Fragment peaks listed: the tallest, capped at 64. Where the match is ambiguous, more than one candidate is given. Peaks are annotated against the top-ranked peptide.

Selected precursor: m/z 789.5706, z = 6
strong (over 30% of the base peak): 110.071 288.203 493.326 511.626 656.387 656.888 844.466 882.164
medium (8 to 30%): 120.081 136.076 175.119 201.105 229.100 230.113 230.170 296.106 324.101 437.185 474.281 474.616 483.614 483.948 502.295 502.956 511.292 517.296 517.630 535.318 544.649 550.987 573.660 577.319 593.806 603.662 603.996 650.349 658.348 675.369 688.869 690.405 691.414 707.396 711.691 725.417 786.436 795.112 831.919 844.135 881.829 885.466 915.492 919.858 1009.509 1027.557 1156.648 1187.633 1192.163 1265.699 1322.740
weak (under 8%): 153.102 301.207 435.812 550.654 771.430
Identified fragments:
y4: 707.40
y6 +AH: 915.49
y10^2: 688.87
y16^2: 1009.51
b1 +(+229.16)-A: 301.21
b10^2: 593.81
b11^2 +I: 650.35
b14^2 +YEA: 831.92
b18^3: 711.69
immonium H: 110.07
immonium F: 120.08
immonium Y: 136.08
whole tag: 230.17
Peptide: (+229.16)-AFITHGGTN(+0.98)GIYEAIYHGVPMVGVPMLGDQPHNIAHMEAK(+229.16) (prob. 80%)
Measured neutral mass: 4731.380 Da

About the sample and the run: The sample derives from Mus musculus. Digest: trypsin. Precursors were fragmented using HCD; instrument: Orbitrap Exploris 240.